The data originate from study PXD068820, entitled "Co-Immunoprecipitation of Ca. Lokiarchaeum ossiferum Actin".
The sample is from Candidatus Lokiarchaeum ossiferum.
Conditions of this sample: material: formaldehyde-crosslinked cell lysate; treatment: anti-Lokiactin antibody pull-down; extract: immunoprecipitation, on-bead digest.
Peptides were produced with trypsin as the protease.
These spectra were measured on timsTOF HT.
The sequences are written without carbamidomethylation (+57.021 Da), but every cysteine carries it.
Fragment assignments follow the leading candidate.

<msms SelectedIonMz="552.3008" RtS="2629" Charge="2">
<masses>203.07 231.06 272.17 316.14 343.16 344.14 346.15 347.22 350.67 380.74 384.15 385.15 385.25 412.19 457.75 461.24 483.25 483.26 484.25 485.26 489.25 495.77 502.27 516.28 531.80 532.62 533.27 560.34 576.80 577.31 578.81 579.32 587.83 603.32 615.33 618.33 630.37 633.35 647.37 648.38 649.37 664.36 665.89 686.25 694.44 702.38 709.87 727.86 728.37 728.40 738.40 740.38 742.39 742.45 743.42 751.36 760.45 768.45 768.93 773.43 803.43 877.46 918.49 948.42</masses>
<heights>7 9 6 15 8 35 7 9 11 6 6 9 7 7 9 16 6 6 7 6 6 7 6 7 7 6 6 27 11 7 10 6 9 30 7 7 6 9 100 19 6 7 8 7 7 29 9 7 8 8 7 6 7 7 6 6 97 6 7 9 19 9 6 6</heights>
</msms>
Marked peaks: y6+ = 647.37, y7+ = 760.45, b3+ = 344.14, y5+ = 560.34, a3+ = 316.14, b2+ = 231.06, a2+ = 203.07, y7-H2O+ = 742.45, y7-NH3+ = 743.42, b7-H2O+ = 740.38, y7++ = 380.74
Best candidate: DDILSTLQAK 90%
Precursor mass error: +0.0 ppm
Share of listed intensity explained: 41%
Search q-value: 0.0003
Precursor neutral mass: 1102.587 Da